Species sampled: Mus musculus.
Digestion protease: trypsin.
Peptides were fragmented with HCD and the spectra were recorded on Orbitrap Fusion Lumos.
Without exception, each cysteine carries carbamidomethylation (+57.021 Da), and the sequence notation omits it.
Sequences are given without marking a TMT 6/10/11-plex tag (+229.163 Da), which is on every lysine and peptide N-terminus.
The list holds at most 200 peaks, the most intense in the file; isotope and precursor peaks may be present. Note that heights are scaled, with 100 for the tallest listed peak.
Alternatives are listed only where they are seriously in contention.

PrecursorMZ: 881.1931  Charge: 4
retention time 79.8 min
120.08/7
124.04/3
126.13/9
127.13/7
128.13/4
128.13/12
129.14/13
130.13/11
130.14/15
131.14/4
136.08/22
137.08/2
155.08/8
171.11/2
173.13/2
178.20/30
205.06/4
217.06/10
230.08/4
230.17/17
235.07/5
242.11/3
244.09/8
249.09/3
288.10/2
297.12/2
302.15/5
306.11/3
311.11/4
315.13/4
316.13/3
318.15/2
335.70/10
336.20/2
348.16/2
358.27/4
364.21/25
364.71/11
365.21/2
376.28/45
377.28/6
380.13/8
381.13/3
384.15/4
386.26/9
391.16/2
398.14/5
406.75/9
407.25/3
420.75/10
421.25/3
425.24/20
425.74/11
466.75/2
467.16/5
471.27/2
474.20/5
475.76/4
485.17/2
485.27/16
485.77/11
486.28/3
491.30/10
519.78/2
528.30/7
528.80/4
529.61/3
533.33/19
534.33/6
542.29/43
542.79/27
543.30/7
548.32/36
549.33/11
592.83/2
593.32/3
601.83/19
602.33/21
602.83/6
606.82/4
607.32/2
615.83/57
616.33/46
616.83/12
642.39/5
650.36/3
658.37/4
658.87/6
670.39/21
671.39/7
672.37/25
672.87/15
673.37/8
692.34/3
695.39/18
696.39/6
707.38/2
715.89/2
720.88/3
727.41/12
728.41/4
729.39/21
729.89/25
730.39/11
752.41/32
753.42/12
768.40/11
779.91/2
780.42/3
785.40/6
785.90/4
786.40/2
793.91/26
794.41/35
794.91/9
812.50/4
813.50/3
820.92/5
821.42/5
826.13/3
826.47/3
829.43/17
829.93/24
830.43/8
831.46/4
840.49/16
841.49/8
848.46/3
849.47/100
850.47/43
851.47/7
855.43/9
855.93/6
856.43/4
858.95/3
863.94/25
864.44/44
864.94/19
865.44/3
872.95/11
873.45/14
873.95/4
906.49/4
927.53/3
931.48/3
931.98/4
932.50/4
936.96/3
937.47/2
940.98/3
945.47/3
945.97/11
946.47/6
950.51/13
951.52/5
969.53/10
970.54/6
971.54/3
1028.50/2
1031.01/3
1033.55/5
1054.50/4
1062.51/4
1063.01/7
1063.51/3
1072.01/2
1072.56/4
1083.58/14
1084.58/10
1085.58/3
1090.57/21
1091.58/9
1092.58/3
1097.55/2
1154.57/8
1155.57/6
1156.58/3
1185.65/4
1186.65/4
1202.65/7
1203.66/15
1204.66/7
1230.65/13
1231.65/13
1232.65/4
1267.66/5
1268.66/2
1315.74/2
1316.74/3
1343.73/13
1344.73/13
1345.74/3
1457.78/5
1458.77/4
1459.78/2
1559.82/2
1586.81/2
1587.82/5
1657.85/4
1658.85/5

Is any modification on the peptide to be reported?
Yes, the peptide bears oxidation on M16 and oxidation on M21.

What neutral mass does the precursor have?
The calculation (m/z − 1.00728) × 4 returns 3520.743 Da.

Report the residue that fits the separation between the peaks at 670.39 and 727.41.
Here the gap is 57.02, a match for glycine (G) with its residue mass of 57.02.

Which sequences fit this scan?
1. GVFHGIENFINEASYM[Oxidation]SILGM[Oxidation]TPGFGDK (confidence 99%)

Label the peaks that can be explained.
120.08: imm F; 126.13: reporter; 127.13: reporter; 128.13: reporter; 128.13: reporter; 129.14: reporter; 130.13: reporter; 130.14: reporter; 131.14: reporter; 136.08: imm Y; 137.08: imm Y M+1; 155.08: int(PG); 171.11: int(GI); 205.06: int(GM[Oxidation]); 217.06: int(M[Oxidation]S-H2O); 230.17: cleaved tag; 235.07: int(M[Oxidation]S); 244.09: int(EN); 249.09: int(M[Oxidation]T); 288.10: int(GM[Oxidation]T-H2O); 297.12: int(NEA-H2O); 302.15: int(PGF); 306.11: int(GM[Oxidation]T); 311.11: int(YM[Oxidation]); 315.13: int(NEA); 318.15: int(LGM[Oxidation]); 335.70: b(4)^2; 336.20: b(4)^2 M+1; 348.16: int(M[Oxidation]SI); 358.27: a(2); 364.21: b(5)^2; 364.71: b(5)^2 M+1; 365.21: b(5)^2 M+2; 376.28: y(1); 377.28: y(1) M+1; 380.13: int(SYM[Oxidation]-H2O); 381.13: int(SYM[Oxidation]-H2O) M+1; 386.26: b(2); 391.16: int(ENF); 398.14: int(SYM[Oxidation]); 420.75: b(6)^2; 421.25: b(6)^2 M+1; 425.24: y(6)^2; 425.74: y(6)^2 M+1; 466.75: y(7)-H2O^2; 474.20: int(PGFGD); 475.76: y(7)^2; 485.17: int(SYM[Oxidation]S); 485.27: b(7)^2; 485.77: b(7)^2 M+1; 486.28: b(7)^2 M+2; 491.30: y(2); 533.33: b(3); 534.33: b(3) M+1; 542.29: b(8)^2; 542.79: b(8)^2 M+1; 543.30: b(8)^2 M+2; 548.32: y(3); 549.33: y(3) M+1; 606.82: b(9)-H2O^2; 607.32: b(9)-H2O^2 M+1; 615.83: b(9)^2; 616.33: b(9)^2 M+1; 616.83: b(9)^2 M+2; 642.39: a(4); 670.39: b(4); 671.39: b(4) M+1; 672.37: b(10)^2; 672.87: b(10)^2 M+1; 673.37: b(10)^2 M+2; 695.39: y(4); 696.39: y(4) M+1; 720.88: b(11)-NH3^2; 727.41: b(5); 728.41: b(5) M+1; 729.39: b(11)^2; 729.89: b(11)^2 M+1; 730.39: b(11)^2 M+2; 752.41: y(5); 753.42: y(5) M+1; 785.40: b(12)-NH3^2; 785.90: b(12)-NH3^2 M+1; 786.40: b(12)-NH3^2 M+2; 793.91: b(12)^2; 794.41: b(12)^2 M+1; 794.91: b(12)^2 M+2; 812.50: a(6); 813.50: a(6) M+1; 820.92: b(13)-NH3^2; 821.42: b(13)-NH3^2 M+1; 829.43: b(13)^2; 829.93: b(13)^2 M+1; 830.43: b(13)^2 M+2; 831.46: y(6)-H2O; 840.49: b(6); 841.49: b(6) M+1; 849.47: y(6); 850.47: y(6) M+1; 851.47: y(6) M+2; 863.94: b(14)-H2O^2; 864.44: b(14)-H2O^2 M+1; 864.94: b(14)-H2O^2 M+2; 865.44: b(14)-H2O^2 M+3; 872.95: b(14)^2; 873.45: b(14)^2 M+1; 873.95: b(14)^2 M+2; 932.50: y(7)-H2O; 945.47: b(15)-H2O^2; 945.97: b(15)-NH3^2; 946.47: b(15)-NH3^2 M+1; 950.51: y(7); 951.52: y(7) M+1; 969.53: b(7); 970.54: b(7) M+1; 971.54: b(7) M+2; 1033.55: y(8)-CH4SO; 1062.51: b(17)-H2O^2; 1063.01: b(17)-H2O^2 M+1; 1063.51: b(17)-H2O^2 M+2; 1083.58: b(8); 1084.58: b(8) M+1; 1085.58: b(8) M+2; 1090.57: y(9)-CH4SO; 1091.58: y(9)-CH4SO M+1; 1092.58: y(9)-CH4SO M+2; 1097.55: y(8); 1154.57: y(9); 1155.57: y(9) M+1; 1156.58: y(9) M+2; 1202.65: a(9); 1203.66: y(10)-CH4SO; 1204.66: y(10)-CH4SO M+1; 1230.65: b(9); 1231.65: b(9) M+1; 1232.65: b(9) M+2; 1267.66: y(10); 1268.66: y(10) M+1; 1315.74: a(10); 1316.74: y(11)-CH4SO; 1343.73: b(10); 1344.73: b(10) M+1; 1345.74: b(10) M+2; 1457.78: b(11); 1458.77: b(11) M+1; 1459.78: b(11) M+2; 1586.81: b(12); 1657.85: b(13); 1658.85: b(13) M+1

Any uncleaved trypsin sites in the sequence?
None.

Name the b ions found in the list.
b2, b3, b4, b5, b6, b7, b8, b9, b10, b11, b12, b13 and b14.

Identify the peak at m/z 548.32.
m/z 548.32 is due to y(3), that is, the last 3 residues (GDK), charge 1+.

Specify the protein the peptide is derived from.
Glutamate dehydrogenase 1, mitochondrial (Glud1, P26443), residues 275 to 302.